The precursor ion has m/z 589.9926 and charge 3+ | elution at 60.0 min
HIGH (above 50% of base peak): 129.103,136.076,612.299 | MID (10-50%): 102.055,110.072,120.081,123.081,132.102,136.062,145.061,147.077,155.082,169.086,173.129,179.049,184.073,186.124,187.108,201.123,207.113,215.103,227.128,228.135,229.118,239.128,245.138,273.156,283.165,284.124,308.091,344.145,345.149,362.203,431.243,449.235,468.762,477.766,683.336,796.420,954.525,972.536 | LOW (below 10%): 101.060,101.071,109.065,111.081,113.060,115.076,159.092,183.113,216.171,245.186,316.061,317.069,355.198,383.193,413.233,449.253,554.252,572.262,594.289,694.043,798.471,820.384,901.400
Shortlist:
- LNTKLDLSSLAYSGKGT (prob. 0.90)
Modifications: none | Chemical formula: C77H130N20O27 | Theoretical neutral mass: 1766.9414 Da | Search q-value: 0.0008 | Source protein: Frataxin, mitochondrial (Fxn, O35943) | Observed mass: 1766.956 Da | Stretches of unproven order: L1-N2, T3-L7, G14-T17
Annotation:
136.076	imm(Y)
612.299	y6
683.336	y7
449.235	y5
796.420	y8
972.536	b9
362.203	y4
273.156	SGK internal
954.525	b9-H2O
102.055	y1-H2O
477.766	b9-H2O 2+
228.135	b2
798.471	b7
594.289	y6-H2O

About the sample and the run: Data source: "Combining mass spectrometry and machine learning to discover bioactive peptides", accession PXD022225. Derived from Mus musculus. Experimental condition: material: brain; strain: C57BL/KS; genotype: Lepr db/+; health: lean control; time: age 15 weeks. Digestion enzyme: none used. Peptides were fragmented with HCD.